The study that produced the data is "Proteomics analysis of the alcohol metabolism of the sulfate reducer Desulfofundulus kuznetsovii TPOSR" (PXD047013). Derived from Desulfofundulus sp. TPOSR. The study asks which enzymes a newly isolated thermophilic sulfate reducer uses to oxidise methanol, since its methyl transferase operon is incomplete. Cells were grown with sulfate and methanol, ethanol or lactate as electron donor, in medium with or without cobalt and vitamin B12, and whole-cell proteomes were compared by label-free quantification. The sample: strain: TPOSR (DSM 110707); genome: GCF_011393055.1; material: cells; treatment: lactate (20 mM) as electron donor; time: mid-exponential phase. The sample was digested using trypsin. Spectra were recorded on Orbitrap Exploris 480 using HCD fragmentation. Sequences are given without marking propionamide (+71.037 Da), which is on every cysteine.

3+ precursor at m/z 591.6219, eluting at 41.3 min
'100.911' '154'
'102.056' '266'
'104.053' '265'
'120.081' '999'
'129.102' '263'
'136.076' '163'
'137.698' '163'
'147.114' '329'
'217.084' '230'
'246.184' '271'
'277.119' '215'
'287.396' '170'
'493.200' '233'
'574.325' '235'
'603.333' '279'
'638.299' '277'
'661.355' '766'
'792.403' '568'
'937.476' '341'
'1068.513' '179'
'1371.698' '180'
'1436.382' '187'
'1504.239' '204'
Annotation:
147.114	y1
574.325	y5
661.355	y6
792.403	y7
1068.513	y9
217.084	b2
493.200	b4
129.102	y1-18
277.119	int EF
102.056	Imm-E
104.053	Imm-M
120.081	Imm-F
Sequence: SEEFVIFEMSGQEIK (very strong)
PTMs: none
Formula: C79H121N17O27S
Precursor mass error: +5.6 ppm
Intensity explained: 66%
Bond coverage: 7 of 14
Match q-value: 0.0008
Protein: Predicted Fe-Mo cluster-binding protein, NifX family (SAMN02745219_02248, A0A1M6I8T3)
Protein positions: 19-33
Precursor neutral mass: 1771.844 Da